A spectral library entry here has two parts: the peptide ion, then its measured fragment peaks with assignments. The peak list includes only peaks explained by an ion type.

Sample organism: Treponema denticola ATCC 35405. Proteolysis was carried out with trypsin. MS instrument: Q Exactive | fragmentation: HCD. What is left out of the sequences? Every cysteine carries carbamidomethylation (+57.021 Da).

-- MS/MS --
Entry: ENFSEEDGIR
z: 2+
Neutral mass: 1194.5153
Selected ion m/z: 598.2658
mass/charge;I(rel);label
120.081;100;immonium F
158.092;8;y1-17
175.119;37;y1
207.113;5;int(FS-28)
216.098;5;a2
226.082;38;b2-18
227.066;6;b2-17
235.108;4;int(FS)
244.093;26;b2
271.178;4;y2-17
328.197;5;y3-17
345.225;82;y3
460.250;20;y4
571.283;8;y5-18
589.294;32;y5
700.328;12;y6-18
718.337;32;y6
787.363;6;y7-18
805.369;54;y7
952.436;24;y8
Match confidence: confident

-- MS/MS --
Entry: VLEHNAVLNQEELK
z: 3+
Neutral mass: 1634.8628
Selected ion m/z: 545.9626
mass/charge;I(rel);label
129.102;40;y1-18
130.086;27;y1-17
147.113;44;y1
185.165;40;a2
213.160;14;b2
228.134;10;int(LN)
241.082;13;int(EE-18)
243.109;28;int(NQ)
249.098;20;int(EH-18)
252.110;24;int(HN)
258.109;13;int(QE)
259.093;11;int(EE)
260.197;37;y2
267.109;30;int(EH)
285.156;8;int(NAV)
297.156;8;b5(2+)
323.146;17;int(HNA)
332.676;9;b6(2+)
356.194;9;int(LNQ)
363.140;11;int(EHN-18)
369.140;9;int(QEE-18)
371.229;27;y3-18
380.195;10;int(LEH)
381.153;26;int(EHN)
387.149;12;int(QEE)
389.241;14;y3
422.215;16;int(HNAV)
452.189;22;int(EHNA)
479.259;15;b4
494.237;13;int(LEHN)
500.277;12;y4-18
501.193;19;int(NQEE)
518.283;19;y4
593.307;36;b5
628.330;10;y5-18
629.316;20;y5-17
636.349;23;a6
646.338;22;y5
647.319;13;b6-17
664.342;100;b6
743.356;16;y6-17
760.385;45;y6
763.410;34;b7
856.445;9;y7-17
873.468;31;y7
Match confidence: confident

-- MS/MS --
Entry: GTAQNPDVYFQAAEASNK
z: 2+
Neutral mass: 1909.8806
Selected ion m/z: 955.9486
mass/charge;I(rel);label
129.102;40;y1-18
141.066;33;b2-18
147.113;16;y1
159.077;37;b2
200.103;96;int(AQ)
212.103;100;b3-18
213.087;61;int(PD)
243.109;37;int(QN)
261.156;35;y2
272.124;19;int(AAE)
276.134;19;int(FQ)
312.156;66;int(PDV)
314.146;23;int(AQN)
327.130;19;int(NPD)
340.162;32;b4-18
348.188;49;y3
358.172;20;b4
419.225;75;y4
426.198;19;int(NPDV)
439.200;22;int(YFQ)
454.200;23;b5-18
455.188;36;b5-17
472.216;20;b5
475.220;29;int(PDVY)
510.235;19;int(YFQA)
548.268;48;y5
619.305;67;y6
622.288;19;int(PDVYF)
690.342;74;y7
750.346;21;int(PDVYFQ)
801.374;30;y8-17
818.401;34;y8
965.469;73;y9
1128.533;75;y10
1227.602;30;y11
1342.627;14;y12
1439.682;95;y13
Match confidence: confident

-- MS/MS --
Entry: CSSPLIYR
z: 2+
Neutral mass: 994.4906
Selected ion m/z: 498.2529
mass/charge;I(rel);label
133.043;43;a1
136.076;70;immonium Y
158.093;26;y1-17
175.119;100;y1
220.075;40;a2
230.060;17;b2-18
248.071;17;b2
298.175;15;int(SPL)
317.092;17;b3-18
321.157;15;y2-17
324.228;11;int(PLI)
331.205;11;y5(2+)
335.102;10;b3
338.183;31;y2
451.268;36;y3
564.353;31;y4
661.404;89;y5
748.435;48;y6
835.464;25;y7
Match confidence: confident

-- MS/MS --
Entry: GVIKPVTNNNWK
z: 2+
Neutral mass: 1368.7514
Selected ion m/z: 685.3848
mass/charge;I(rel);label
129.102;100;a2
130.086;8;y1-17
147.113;13;y1
157.098;7;b2
159.092;11;immonium W
169.134;5;int(PV-28)
197.129;5;int(PV)
216.097;2;int(TN)
229.093;2;int(NN)
242.187;11;a3
270.181;3;b3
333.192;4;y2
447.236;3;y3
486.746;2;y8(2+)
550.792;3;y9(2+)
561.280;3;y4
640.301;4;int(PVTNNN)
675.322;3;y5
759.334;2;y6-17
776.368;8;y6
875.424;3;y7
955.468;7;y8-17
972.492;25;y8
1100.567;2;y9
Match confidence: confident